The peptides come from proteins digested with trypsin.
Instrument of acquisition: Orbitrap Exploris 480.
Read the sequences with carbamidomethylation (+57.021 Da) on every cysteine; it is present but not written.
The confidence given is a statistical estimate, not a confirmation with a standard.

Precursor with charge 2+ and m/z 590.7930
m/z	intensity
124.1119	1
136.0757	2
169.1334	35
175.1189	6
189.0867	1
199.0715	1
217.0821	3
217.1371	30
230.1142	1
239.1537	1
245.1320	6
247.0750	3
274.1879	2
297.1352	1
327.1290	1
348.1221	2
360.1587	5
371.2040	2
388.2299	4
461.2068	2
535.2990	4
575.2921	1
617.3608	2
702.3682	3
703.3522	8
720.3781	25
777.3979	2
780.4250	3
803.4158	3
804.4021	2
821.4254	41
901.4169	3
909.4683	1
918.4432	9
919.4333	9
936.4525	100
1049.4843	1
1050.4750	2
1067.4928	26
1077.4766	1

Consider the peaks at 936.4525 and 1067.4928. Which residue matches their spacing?
Spacing 131.0403 -> methionine (M), residue mass 131.0405.

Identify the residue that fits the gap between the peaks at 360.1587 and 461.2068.
Delta = 101.0481; match: threonine (T) (residue mass 101.0477).

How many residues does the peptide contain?
Number of residues: 10.

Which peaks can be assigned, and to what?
[(936.4525, "y8"), (821.4254, "y7"), (217.1371, "a2"), (1067.4928, "y9"), (720.3781, "y6"), (918.4432, "y8-H2O"), (919.4333, "y8-NH3"), (703.3522, "y6-NH3"), (175.1189, "y1"), (245.1320, "b2"), (360.1587, "b3"), (535.2990, "y4"), (388.2299, "y3"), (247.0750, "internal MD"), (803.4158, "y7-H2O"), (217.0821, "internal DT"), (804.4021, "y7-NH3"), (371.2040, "y3-NH3"), (274.1879, "y2"), (1050.4750, "y9-NH3"), (461.2068, "b4"), (348.1221, "internal MDT"), (1049.4843, "y9-H2O"), (575.2921, "y5-NH3"), (189.0867, "internal DT-CO"), (230.1142, "internal TQ"), (199.0715, "internal DT-H2O")]

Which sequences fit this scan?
{"LMDTQGFNVR": "near certain"}